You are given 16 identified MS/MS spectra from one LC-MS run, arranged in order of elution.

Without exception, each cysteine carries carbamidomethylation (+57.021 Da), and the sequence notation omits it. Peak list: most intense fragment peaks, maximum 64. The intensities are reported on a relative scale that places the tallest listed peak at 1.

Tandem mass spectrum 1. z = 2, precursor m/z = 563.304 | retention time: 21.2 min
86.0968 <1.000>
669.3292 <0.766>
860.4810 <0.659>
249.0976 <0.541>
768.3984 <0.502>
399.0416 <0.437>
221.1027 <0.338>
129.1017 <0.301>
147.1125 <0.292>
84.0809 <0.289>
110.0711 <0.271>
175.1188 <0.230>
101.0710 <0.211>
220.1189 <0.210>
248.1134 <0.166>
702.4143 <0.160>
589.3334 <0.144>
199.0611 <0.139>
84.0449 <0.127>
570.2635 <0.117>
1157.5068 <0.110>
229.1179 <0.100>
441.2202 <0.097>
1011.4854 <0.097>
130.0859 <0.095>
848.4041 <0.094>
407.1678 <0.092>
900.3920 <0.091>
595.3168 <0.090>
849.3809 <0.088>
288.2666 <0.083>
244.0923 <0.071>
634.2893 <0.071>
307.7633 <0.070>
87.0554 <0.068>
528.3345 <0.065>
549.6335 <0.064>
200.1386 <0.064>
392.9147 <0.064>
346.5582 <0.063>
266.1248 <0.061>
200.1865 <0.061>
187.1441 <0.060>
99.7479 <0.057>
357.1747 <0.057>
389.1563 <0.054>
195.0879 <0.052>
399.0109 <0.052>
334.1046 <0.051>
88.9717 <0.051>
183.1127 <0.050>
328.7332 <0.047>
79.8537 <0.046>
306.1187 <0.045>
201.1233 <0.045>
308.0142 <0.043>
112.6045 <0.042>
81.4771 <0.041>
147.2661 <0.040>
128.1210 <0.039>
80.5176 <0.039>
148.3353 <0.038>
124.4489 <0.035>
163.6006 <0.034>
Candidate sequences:
* QHGTLTNNIK | fairly high
Chemical formula: C47H80N16O16
Calculated mass: 1124.5938 Da
Share of listed intensity explained: 49%
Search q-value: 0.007
Peaks accounted for:
84.04: imm Q-NH3
84.08: imm K-NH3
86.10: imm L/I
87.06: imm N
101.07: a1+
110.07: imm H
129.10: y1-H2O+
130.09: y1-NH3+
147.11: y1+
195.09: HG internal
248.11: b2-H2O+
249.10: b2-NH3+
266.12: b2+
306.12: b3-NH3+
407.17: b4-NH3+
589.33: y5+
702.41: y6+
848.40: b8-H2O+
849.38: b8-NH3+
860.48: y8+

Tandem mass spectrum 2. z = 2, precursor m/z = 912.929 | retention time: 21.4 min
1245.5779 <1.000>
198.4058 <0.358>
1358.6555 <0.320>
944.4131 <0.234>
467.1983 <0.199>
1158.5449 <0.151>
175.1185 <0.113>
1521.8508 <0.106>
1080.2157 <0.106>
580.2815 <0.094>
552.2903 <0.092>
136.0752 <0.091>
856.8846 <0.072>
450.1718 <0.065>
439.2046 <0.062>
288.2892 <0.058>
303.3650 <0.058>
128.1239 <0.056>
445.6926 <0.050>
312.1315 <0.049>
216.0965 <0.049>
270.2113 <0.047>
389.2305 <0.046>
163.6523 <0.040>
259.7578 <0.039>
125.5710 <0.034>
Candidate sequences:
* NTNHLSTISSTHQNDR | fairly high
Chemical formula: C72H117N27O29
Calculated mass: 1823.8511 Da
Share of listed intensity explained: 68%
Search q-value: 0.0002
Source protein: Arrestin_C domain-containing protein (A0A3Q0KKE8)
Peaks accounted for:
175.12: y1+
216.10: b2+
312.13: b3-H2O+
439.20: a4+
450.17: b4-NH3+
467.20: b4+
552.29: a5+
580.28: b5+
944.41: y8+
1158.54: y10+
1245.58: y11+
1358.66: y12+

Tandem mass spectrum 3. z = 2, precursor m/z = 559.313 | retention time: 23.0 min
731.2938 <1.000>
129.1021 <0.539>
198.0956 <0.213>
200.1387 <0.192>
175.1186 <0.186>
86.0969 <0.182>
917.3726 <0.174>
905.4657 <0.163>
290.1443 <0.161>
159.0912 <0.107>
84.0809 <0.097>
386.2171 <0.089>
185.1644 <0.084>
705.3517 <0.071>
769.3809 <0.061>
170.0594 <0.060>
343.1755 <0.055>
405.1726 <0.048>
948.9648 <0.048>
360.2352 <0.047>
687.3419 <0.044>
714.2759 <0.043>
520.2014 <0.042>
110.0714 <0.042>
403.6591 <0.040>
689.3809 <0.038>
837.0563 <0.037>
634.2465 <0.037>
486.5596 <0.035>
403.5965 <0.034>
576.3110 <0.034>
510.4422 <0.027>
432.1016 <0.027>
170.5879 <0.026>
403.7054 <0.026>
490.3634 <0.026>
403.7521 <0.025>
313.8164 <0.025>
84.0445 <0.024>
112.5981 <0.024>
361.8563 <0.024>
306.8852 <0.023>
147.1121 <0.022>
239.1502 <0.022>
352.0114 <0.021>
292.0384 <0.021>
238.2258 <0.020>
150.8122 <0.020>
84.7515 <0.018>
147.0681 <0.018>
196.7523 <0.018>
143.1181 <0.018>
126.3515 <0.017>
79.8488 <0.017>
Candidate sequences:
* IVTVETDGRK | fairly high
Chemical formula: C47H84N14O17
Calculated mass: 1116.6139 Da
Share of listed intensity explained: 29%
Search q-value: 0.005
Source protein: T-complex protein 1 subunit gamma (A0A3Q0KEY1)
Peaks accounted for:
84.04: imm E-H2O
84.08: imm K-NH3
86.10: imm L/I
129.10: y1-H2O+
147.11: y1+
185.16: a2+
360.24: y3+
576.31: y5+
687.34: y6-H2O+
705.35: y6+
905.47: y8+
Probably co-isolated: AKWPNDDDR, charge 2, m/z 558.76; its peaks: y1+ 175.12, b2+ 200.14, y2+ 290.14, b3+ 386.22, y3+ 405.17, y4+ 520.20, y5+ 634.25, y6+ 731.29, y7+ 917.37

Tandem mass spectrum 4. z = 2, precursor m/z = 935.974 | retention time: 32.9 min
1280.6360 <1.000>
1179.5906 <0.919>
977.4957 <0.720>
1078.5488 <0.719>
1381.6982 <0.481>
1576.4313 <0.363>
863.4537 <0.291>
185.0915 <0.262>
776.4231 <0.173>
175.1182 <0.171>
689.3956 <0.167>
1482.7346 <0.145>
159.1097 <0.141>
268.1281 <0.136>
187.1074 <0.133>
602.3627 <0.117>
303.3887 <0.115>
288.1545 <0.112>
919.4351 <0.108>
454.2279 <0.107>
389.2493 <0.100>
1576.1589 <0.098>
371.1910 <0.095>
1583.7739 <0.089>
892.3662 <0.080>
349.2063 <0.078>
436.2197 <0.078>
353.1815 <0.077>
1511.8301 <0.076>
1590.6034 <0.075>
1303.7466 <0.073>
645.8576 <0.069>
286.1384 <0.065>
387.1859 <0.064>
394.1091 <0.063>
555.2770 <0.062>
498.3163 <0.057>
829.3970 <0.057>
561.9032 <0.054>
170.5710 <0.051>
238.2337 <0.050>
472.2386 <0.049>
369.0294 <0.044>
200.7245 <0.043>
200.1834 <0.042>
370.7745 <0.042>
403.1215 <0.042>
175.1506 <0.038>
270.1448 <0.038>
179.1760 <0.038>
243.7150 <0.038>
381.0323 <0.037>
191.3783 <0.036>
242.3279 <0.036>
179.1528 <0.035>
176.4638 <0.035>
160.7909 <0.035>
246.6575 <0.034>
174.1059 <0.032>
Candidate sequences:
* SVTTTTTTTNSSSGGVTLR | high
Chemical formula: C74H131N23O33
Calculated mass: 1869.9280 Da
Share of listed intensity explained: 66%
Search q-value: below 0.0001
Source protein: HECT-type E3 ubiquitin transferase (A0A3Q0KSC8)
Peaks accounted for:
159.11: a2+
175.12: y1+
187.11: b2+
270.14: b3-H2O+
288.15: b3+
371.19: b4-H2O+
389.25: y3+
472.24: b5-H2O+
602.36: y6+
689.40: y7+
776.42: y8+
863.45: y9+
977.50: y10+
1078.55: y11+
1179.59: y12+
1280.64: y13+
1381.70: y14+
1482.73: y15+
1583.77: y16+

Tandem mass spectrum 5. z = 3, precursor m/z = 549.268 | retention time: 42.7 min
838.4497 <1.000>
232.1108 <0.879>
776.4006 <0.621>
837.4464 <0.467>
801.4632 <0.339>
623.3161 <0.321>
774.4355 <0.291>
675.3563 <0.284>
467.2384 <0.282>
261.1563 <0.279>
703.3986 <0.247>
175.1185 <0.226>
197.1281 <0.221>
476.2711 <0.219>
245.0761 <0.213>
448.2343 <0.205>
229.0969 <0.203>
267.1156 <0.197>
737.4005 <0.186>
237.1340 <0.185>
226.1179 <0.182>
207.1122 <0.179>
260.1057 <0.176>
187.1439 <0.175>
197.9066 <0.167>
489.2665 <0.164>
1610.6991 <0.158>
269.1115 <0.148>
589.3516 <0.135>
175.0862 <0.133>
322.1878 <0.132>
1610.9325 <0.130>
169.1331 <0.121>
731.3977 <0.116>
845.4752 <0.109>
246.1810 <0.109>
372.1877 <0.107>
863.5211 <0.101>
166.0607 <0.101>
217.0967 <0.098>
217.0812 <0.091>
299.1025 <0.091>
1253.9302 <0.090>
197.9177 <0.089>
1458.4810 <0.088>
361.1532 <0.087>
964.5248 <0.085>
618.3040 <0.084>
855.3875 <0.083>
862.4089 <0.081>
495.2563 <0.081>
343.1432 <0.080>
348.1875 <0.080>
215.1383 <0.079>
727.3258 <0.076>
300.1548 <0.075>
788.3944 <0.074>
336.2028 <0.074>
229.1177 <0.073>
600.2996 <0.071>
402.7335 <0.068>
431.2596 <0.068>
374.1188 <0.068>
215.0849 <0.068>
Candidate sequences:
* LADEEDQAANLTEVK | fairly high
Chemical formula: C68H112N18O29
Calculated mass: 1644.7843 Da
Share of listed intensity explained: 11%
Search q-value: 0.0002
Peaks accounted for:
246.18: y2+
300.15: b3+
476.27: y4+
589.35: y5+
600.30: y11-H2O++
703.40: y6+
774.44: y7+
845.48: y8+

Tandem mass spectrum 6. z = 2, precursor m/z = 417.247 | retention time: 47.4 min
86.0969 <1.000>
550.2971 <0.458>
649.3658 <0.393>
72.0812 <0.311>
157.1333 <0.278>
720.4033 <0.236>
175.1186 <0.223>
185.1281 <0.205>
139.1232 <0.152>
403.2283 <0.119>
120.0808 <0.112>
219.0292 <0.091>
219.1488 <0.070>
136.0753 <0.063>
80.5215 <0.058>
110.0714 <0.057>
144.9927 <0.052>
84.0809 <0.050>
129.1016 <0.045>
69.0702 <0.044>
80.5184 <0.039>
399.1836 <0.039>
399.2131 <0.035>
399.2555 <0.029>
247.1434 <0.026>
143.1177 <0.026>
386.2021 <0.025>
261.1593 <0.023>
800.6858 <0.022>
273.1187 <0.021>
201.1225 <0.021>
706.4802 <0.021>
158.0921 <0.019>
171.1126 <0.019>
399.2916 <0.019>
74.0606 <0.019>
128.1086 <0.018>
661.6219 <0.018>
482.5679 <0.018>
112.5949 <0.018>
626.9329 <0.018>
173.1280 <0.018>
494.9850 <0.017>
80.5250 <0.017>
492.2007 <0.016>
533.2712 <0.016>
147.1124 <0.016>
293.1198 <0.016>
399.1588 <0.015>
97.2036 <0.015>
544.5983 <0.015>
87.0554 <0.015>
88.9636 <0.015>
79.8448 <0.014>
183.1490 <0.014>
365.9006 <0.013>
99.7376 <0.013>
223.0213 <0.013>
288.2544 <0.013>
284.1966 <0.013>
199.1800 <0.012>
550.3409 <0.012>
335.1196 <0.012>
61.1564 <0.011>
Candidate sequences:
* IAVFLDR | fairly high
Chemical formula: C39H64N10O10
Calculated mass: 832.4807 Da
Share of listed intensity explained: 74%
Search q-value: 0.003
Source protein: Transmembrane protein (A0A3Q0KSY7)
Peaks accounted for:
72.08: imm V
86.10: imm L/I
120.08: imm F
143.12: AV-CO internal
157.13: a2+
158.09: y1-NH3+
171.11: AV internal
175.12: y1+
185.13: b2+
219.15: VF-CO internal
247.14: VF internal
261.16: FL internal
273.12: y2-NH3+
284.20: b3+
386.20: y3-NH3+
403.23: y3+
533.27: y4-NH3+
550.30: y4+
649.37: y5+
720.40: y6+

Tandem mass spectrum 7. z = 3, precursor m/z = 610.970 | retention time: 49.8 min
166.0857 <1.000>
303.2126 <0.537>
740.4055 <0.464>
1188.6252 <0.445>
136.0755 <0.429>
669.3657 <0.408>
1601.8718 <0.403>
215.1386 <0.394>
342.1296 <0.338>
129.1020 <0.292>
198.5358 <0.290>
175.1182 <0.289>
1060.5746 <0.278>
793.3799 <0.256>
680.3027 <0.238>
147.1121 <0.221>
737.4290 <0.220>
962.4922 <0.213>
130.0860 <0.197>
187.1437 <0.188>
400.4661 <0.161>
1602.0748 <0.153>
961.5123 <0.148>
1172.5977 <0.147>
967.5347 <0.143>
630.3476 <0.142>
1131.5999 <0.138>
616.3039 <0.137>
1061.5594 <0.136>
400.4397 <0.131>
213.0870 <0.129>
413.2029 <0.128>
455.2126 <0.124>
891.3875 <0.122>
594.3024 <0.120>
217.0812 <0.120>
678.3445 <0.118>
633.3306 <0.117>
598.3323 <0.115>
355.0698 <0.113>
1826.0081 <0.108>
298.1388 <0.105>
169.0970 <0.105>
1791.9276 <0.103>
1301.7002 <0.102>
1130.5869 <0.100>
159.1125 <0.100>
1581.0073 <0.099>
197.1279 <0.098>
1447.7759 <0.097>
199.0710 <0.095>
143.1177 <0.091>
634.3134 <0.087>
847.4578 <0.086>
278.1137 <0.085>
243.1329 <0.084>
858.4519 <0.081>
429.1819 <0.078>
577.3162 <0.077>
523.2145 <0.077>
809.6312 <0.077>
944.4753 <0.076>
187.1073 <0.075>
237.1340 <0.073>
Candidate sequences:
* VM(+15.99)PDEIYNLAAQSHVK | fairly high
Chemical formula: C80H127N21O26S
Calculated mass: 1829.8982 Da
Share of listed intensity explained: 28%
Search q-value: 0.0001
Source protein: GDP-mannose 4,6-dehydratase (GMD, E2EAJ1)
Peaks accounted for:
129.10: y1-H2O+
130.09: y1-NH3+
136.08: imm Y
147.11: y1+
342.13: PDE internal
455.21: PDEI internal
598.33: y5+
669.37: y6+
678.34: y12-NH3++
740.41: y7+
793.38: b14++
967.53: y9+
1130.59: y10+
1131.60: y10+ iso1
Probably co-isolated: VSELTIQVNTLTNDKR, charge 3, m/z 611.00; its peaks: y1+ 175.12, b2+ 187.11, y2+ 303.21, y5+ 633.33, y7+ 847.46, y8+ 961.51, y9+ 1060.57

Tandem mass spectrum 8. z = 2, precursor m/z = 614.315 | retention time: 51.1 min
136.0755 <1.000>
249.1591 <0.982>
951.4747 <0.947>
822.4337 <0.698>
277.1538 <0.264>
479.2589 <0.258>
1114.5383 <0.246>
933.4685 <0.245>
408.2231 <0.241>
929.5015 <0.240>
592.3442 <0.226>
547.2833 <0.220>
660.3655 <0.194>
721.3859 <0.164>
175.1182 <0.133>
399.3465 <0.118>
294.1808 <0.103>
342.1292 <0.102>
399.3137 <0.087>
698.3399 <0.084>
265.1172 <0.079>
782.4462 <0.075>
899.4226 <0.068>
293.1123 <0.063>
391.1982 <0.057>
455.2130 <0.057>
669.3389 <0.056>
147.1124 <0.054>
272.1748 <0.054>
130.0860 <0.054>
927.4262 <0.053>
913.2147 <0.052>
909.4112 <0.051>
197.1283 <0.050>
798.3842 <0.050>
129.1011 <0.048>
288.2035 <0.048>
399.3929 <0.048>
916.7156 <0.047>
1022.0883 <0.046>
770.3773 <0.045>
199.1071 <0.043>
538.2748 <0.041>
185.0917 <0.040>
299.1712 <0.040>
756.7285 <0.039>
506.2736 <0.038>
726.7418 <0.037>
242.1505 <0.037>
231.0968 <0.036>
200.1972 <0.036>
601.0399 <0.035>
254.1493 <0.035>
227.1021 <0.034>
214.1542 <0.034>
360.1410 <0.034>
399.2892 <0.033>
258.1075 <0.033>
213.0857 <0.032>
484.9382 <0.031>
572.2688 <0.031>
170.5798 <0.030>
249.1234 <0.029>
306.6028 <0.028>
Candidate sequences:
* LYETELANFK | high
Chemical formula: C57H86N12O18
Calculated mass: 1226.6183 Da
Share of listed intensity explained: 70%
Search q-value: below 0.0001
Source protein: Putative phospholipase A-2-activating protein (A0A3Q0KCV0)
Peaks accounted for:
129.10: y1-H2O+
130.09: y1-NH3+
136.08: imm Y
147.11: y1+
213.09: ET-H2O internal
231.10: ET internal
249.16: a2+
265.12: YE-CO internal
277.15: b2+
293.11: YE internal
294.18: y2+
299.17: LAN internal
342.13: ETE-H2O internal
360.14: ETE internal
391.20: y3-NH3+
408.22: y3+
479.26: y4+
592.34: y5+
721.39: y6+
822.43: y7+
933.47: y8-H2O+
951.47: y8+
1114.54: y9+
Probably co-isolated: EGIEEYSMLR, charge 2, m/z 613.79; its peaks: y1+ 175.12, y2+ 288.20, y4+ 506.27, y5+ 669.34, y6+ 798.38, y7+ 927.43

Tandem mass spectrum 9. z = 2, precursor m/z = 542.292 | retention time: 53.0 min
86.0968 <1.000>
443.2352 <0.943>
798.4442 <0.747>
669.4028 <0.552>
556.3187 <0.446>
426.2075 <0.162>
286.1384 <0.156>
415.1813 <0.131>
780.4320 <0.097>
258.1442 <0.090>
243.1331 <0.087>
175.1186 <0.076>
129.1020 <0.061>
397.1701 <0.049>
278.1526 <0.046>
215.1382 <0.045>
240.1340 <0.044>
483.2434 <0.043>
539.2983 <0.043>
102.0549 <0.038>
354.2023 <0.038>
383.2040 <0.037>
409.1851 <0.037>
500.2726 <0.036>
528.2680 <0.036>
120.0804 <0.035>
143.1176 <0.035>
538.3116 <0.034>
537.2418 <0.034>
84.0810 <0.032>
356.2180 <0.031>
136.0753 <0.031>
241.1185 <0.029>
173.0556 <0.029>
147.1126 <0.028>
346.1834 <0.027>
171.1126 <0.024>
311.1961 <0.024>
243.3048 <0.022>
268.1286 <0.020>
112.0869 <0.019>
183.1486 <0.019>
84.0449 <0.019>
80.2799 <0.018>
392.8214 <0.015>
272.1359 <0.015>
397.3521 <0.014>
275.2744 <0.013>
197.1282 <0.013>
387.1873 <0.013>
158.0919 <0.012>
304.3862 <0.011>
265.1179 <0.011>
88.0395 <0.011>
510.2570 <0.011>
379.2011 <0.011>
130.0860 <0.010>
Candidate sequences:
* DGIELLPGNR | high
Chemical formula: C46H78N14O16
Calculated mass: 1082.5720 Da
Share of listed intensity explained: 87%
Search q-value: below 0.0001
Peaks accounted for:
84.04: imm E-H2O
86.10: imm L/I
88.04: a1+
102.05: imm E
112.09: imm R-NH3
143.12: GI-CO internal
158.09: y1-NH3+
171.11: GI internal
173.06: b2+
175.12: y1+
215.14: IE-CO internal
243.13: IE internal
258.14: a3+
268.13: b3-H2O+
272.14: y2-NH3+
286.14: b3+
346.18: y3+
356.22: IEL internal
387.19: a4+
397.17: b4-H2O+
415.18: b4+
426.21: y4-NH3+
443.24: y4+
500.27: a5+
510.26: b5-H2O+
528.27: b5+
556.32: y5+
669.40: y6+
780.43: y7-H2O+
798.44: y7+

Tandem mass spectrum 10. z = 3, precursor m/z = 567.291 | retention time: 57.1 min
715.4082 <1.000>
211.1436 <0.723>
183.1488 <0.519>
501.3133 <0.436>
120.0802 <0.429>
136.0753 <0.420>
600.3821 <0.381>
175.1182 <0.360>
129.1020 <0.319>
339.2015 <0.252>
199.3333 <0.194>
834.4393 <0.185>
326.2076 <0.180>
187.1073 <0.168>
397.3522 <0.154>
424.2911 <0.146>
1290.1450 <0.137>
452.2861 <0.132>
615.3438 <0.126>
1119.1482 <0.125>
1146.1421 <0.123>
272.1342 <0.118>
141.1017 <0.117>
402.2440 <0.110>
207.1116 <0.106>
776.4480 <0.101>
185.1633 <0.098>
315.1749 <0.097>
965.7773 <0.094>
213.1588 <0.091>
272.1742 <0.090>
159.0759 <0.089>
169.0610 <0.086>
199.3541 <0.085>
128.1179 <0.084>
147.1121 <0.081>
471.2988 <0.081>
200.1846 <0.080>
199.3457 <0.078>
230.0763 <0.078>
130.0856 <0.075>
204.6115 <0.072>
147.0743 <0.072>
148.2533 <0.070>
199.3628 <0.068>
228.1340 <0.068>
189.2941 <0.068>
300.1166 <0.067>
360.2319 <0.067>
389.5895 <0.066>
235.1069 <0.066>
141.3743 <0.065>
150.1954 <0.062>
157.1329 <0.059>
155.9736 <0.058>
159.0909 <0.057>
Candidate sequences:
* SAINDGANEIDVVINR | fairly high
Chemical formula: C70H118N22O27
Calculated mass: 1698.8537 Da
Share of listed intensity explained: 27%
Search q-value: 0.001
Source protein: deoxyribose-phosphate aldolase (A0A3Q0KNP1)
Peaks accounted for:
159.08: b2+
175.12: y1+
272.13: y2-NH3+
402.24: y3+
501.31: y4+
600.38: y5+
715.41: y6+

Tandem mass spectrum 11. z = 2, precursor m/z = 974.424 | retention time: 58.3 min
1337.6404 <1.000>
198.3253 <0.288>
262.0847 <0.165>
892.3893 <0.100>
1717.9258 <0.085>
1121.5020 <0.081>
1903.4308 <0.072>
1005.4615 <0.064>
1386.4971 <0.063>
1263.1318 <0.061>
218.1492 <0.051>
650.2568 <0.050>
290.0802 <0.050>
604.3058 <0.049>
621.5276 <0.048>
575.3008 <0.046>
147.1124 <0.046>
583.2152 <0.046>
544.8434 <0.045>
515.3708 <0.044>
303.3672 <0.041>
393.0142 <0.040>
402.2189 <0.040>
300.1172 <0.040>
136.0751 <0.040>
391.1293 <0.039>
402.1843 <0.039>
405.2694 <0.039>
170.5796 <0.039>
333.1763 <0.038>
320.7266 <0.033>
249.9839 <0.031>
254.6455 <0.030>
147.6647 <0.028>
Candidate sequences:
* TCEGYPGSMNYLELDAK | fairly high
Chemical formula: C83H126N20O30S2
Calculated mass: 1946.8390 Da
Share of listed intensity explained: 51%
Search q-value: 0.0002
Source protein: Alpha-galactosidase (NAGAL, G4VLE3)
Peaks accounted for:
136.08: imm Y
147.11: y1+
218.15: y2+
262.08: b2+
290.08: CE internal
333.18: y3+
391.13: b3+
575.30: y5+
650.26: PGSMNY internal
1337.64: y12+

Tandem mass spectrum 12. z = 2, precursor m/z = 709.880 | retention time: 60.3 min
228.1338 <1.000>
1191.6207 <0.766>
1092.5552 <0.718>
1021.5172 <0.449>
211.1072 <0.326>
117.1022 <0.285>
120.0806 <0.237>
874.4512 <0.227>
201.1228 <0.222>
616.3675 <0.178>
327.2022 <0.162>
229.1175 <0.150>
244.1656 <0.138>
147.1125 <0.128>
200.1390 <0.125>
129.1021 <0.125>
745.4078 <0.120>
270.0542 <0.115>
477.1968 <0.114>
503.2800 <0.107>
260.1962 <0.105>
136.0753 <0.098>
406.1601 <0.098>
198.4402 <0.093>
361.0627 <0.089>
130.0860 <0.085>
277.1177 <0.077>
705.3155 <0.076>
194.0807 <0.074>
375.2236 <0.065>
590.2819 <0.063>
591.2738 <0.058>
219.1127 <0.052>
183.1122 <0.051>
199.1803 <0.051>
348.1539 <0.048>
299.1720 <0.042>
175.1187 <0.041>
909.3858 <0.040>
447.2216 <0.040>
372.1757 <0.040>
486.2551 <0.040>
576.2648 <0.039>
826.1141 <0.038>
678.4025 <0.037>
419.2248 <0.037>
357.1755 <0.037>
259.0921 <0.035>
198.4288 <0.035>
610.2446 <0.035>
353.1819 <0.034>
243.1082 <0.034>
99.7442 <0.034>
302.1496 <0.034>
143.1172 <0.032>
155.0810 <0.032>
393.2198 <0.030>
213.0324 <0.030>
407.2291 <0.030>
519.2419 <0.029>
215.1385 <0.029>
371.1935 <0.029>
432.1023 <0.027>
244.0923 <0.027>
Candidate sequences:
* VQVAFEELQDLK | high
Chemical formula: C64H103N15O21
Calculated mass: 1417.7453 Da
Share of listed intensity explained: 77%
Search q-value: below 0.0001
Peaks accounted for:
120.08: imm F
129.10: y1-H2O+
130.09: y1-NH3+
147.11: y1+
200.14: a2+
201.12: DL-CO internal
211.11: b2-NH3+
219.11: AF internal
228.13: b2+
229.12: DL internal
244.09: QD internal
259.09: EE internal
260.20: y2+
277.12: FE internal
299.17: QVA internal
327.20: b3+
348.15: AFE internal
353.18: ELQ-H2O internal
357.18: LQD internal
371.19: ELQ internal
372.18: EEL internal
375.22: y3+
406.16: FEE internal
447.22: VAFE internal
477.20: AFEE internal
486.26: y4-NH3+
503.28: y4+
519.24: FEEL internal
616.37: y5+
745.41: y6+
874.45: y7+
1021.52: y8+
1092.56: y9+
1191.62: y10+

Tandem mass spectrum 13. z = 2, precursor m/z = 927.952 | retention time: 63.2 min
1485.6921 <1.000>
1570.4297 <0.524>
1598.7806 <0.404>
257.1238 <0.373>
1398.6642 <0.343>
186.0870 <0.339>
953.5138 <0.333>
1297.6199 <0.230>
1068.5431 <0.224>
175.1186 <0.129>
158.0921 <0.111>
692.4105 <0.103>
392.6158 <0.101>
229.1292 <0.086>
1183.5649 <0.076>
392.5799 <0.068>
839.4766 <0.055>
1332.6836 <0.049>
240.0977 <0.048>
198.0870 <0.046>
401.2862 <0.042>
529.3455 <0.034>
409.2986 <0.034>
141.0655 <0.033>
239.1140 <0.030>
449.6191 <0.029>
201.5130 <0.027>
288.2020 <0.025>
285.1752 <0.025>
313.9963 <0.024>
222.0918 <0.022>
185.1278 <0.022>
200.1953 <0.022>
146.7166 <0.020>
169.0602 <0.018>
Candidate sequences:
* NAALSTNDDNFYQLIR | high
Chemical formula: C80H123N23O28
Calculated mass: 1853.8908 Da
Share of listed intensity explained: 80%
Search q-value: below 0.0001
Peaks accounted for:
158.09: a2+
169.06: b2-NH3+
175.12: y1+
185.13: AL internal
186.09: b2+
229.13: a3+
239.11: b3-H2O+
240.10: b3-NH3+
257.12: b3+
288.20: y2+
401.29: y3+
529.35: y4+
692.41: y5+
839.48: y6+
953.51: y7+
1068.54: y8+
1183.56: y9+
1297.62: y10+
1398.66: y11+
1485.69: y12+
1598.78: y13+

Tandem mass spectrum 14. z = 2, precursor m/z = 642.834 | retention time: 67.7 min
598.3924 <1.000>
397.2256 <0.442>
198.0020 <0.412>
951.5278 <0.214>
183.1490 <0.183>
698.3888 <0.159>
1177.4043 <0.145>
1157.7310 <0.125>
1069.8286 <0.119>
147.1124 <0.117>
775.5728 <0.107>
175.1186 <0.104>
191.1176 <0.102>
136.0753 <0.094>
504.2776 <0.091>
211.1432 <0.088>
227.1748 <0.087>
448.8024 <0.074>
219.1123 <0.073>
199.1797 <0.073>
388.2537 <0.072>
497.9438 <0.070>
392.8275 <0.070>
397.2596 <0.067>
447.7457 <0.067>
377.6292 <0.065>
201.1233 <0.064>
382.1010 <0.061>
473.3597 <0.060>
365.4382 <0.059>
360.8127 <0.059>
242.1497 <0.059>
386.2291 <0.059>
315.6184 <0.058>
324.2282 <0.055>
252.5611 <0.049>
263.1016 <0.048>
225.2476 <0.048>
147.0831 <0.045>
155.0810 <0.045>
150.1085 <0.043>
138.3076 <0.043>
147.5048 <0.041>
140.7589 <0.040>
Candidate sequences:
* AFDPGVFLQYK | fairly high
Chemical formula: C63H89N13O16
Calculated mass: 1283.6550 Da
Share of listed intensity explained: 15%
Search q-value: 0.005
Peaks accounted for:
136.08: imm Y
147.11: y1+
191.12: a2+
219.11: b2+
698.39: y5+
951.53: y8+

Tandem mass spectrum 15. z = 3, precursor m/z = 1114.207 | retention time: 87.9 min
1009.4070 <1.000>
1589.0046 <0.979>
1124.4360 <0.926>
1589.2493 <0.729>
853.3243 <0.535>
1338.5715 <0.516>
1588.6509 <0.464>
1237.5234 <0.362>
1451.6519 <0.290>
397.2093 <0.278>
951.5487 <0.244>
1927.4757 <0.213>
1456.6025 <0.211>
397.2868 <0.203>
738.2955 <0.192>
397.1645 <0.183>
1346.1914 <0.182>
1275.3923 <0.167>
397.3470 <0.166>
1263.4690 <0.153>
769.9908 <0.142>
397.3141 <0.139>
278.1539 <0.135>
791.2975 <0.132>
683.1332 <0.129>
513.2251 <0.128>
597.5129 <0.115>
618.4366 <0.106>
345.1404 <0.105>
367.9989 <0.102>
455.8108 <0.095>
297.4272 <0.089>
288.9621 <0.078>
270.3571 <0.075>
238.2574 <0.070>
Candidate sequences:
* LLVQTDPALYSFINQGELTIDGVDDSEEMK | fairly high
Chemical formula: C146H230N34O53S
Calculated mass: 3339.6068 Da
Share of listed intensity explained: 48%
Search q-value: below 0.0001
Peaks accounted for:
278.15: y2+
345.14: QTD internal
397.21: DPAL internal
738.30: y6+
853.32: y7+
951.55: b9+
1009.41: y9+
1124.44: y10+
1237.52: y11+
1338.57: y12+
1451.65: y13+

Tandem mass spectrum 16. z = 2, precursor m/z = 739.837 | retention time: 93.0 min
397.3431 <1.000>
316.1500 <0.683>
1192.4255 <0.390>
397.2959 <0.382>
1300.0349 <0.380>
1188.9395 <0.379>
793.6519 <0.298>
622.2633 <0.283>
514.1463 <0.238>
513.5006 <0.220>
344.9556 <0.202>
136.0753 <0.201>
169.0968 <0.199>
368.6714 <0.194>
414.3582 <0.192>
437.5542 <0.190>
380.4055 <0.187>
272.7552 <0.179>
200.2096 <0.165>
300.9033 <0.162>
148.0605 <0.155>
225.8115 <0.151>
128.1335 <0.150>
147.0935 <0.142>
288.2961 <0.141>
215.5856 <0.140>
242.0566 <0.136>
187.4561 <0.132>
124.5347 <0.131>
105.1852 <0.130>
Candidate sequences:
* (-17.03)-QLYSM(+15.99)LLADEPAE | fairly high
Chemical formula: C65H99N13O24S
Calculated mass: 1477.6647 Da
Share of listed intensity explained: 18%
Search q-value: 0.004
Source protein: Putative neuronal calcium sensor (A0A3Q0KH73)
Peaks accounted for:
136.08: imm Y
148.06: y1+
316.15: y3+
622.26: b5+

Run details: Organism of origin: Schistosoma mansoni. Recorded for this sample: material: esophageal fragment of adult worm; time: adult, 45 days after mouse infection. Proteolysis: trypsin. Note that the instrument was Q Exactive HF.